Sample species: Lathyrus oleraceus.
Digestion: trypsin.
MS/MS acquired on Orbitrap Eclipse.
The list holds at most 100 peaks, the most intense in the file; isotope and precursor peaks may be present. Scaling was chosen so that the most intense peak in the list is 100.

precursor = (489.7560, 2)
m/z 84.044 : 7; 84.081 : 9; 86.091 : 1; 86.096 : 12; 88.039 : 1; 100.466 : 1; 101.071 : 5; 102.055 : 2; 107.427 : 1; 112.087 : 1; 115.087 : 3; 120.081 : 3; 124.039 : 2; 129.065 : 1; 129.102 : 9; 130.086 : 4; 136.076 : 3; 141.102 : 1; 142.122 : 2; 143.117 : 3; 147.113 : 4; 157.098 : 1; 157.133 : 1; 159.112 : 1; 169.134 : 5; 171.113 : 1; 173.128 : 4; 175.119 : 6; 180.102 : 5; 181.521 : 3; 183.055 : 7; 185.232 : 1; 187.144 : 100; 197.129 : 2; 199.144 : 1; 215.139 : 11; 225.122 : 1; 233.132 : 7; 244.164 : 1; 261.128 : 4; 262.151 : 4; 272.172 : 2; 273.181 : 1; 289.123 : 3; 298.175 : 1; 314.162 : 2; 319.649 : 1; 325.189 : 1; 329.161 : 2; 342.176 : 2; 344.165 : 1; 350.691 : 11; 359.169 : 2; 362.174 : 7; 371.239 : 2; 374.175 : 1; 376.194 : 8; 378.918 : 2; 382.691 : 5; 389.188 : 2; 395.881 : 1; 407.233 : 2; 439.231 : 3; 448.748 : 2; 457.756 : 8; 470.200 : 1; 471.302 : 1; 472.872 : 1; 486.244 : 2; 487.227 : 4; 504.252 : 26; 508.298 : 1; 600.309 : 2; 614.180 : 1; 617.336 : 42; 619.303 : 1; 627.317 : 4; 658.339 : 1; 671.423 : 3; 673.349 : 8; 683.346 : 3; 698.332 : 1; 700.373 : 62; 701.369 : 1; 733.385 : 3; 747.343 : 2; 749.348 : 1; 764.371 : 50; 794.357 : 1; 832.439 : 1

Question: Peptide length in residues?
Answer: 8 residues.

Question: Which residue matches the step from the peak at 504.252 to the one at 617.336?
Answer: Taking the difference yields 113.084, in agreement with leucine or isoleucine (L/I), residue mass 113.084.

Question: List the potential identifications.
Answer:
- TIM[Oxidation]IQNSR: 99%

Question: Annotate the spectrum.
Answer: imm(Q-17) at 84.04, imm(L/I) at 86.10, imm(Q) at 101.07, imm(R-17) at 112.09, y1 at 175.12, a2 at 187.14, b2-18 at 197.13, b2 at 215.14, int. IM[Oxidation]-28 at 233.13, int. IM[Oxidation] at 261.13, y2 at 262.15, b3-64 at 298.18, b3-18 at 344.17, y6-64^2+ at 350.69, y3-17 at 359.17, b3 at 362.17, y6-17^2+ at 374.18, y3 at 376.19, y6^2+ at 382.69, int. M[Oxidation]IQ at 389.19, y7-64^2+ at 407.23, y7^2+ at 439.23, precursor-64^2+ at 457.76, y4-18 at 486.24, y4-17 at 487.23, y4 at 504.25, y5-17 at 600.31, y5 at 617.34, y6-64 at 700.37, y6-17 at 747.34, y6 at 764.37

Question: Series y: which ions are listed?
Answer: y1, y2, y3, y4, y5, y6 and y7.

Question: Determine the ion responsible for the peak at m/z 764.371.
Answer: The peak at m/z 764.371 belongs to y6, i.e. the last 6 residues (MIQNSR), charge 1+.